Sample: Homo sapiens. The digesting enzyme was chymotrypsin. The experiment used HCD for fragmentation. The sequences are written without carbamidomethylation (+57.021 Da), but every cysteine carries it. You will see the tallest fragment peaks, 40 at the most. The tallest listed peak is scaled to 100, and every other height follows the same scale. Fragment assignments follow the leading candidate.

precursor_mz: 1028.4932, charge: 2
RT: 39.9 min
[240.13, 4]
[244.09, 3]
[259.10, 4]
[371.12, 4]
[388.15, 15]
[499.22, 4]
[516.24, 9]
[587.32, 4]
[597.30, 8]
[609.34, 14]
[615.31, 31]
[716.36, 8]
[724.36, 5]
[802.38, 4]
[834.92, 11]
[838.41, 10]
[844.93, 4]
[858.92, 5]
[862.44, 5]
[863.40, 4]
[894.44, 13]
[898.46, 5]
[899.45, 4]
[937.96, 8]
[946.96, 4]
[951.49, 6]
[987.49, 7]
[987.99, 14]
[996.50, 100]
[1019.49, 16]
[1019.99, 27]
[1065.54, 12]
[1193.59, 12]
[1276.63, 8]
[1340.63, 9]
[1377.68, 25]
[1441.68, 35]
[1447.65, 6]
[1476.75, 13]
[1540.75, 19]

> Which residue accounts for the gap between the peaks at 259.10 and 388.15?
The residue matching the gap of 129.05 is glutamate (E), residue mass 129.04.

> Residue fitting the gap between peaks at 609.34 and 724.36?
gap=115.02; residue=aspartate (D); residue mass=115.03

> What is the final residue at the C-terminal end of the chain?
Tyrosine (Y).

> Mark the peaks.
y5 609.34, y6 724.36, y7 838.41, y8 951.49, y9 1065.54, y10 1193.59, y10++ 597.30, y11 1340.63, y12 1441.68, y13 1540.75, y14++ 834.92, y15++ 899.45, b3 259.10, b4 388.15, b5 516.24, b6 615.31, b7 716.36, b8 863.40, b13 1447.65, b14++ 802.38, b15++ 858.92, b16++ 894.44, b17++ 937.96, y11-CH4SO 1276.63, y12-CH4SO 1377.68, y13-CH4SO 1476.75, b4-NH3 371.12, b5-NH3 499.22, a6 587.32, parent-CH4SO++ 996.50, parent-H2O++ 1019.49, parent-NH3++ 1019.99, internal-NE 244.09

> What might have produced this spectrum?
SGNEKVTM(+15.99)QNLNDRLASY
Confidence: 99%

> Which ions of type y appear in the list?
y5, y6, y7, y8, y9, y10, y11, y12, y13, y14 and y15.

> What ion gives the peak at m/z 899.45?
The peak at m/z 899.45 belongs to y15++, i.e. the last 15 residues (EKVTMQNLNDRLASY), charge 2+.

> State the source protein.
Keratin, type I cytoskeletal 25 (KRT25, Q7Z3Z0), residues 76 to 93 (shared; other genes: 4).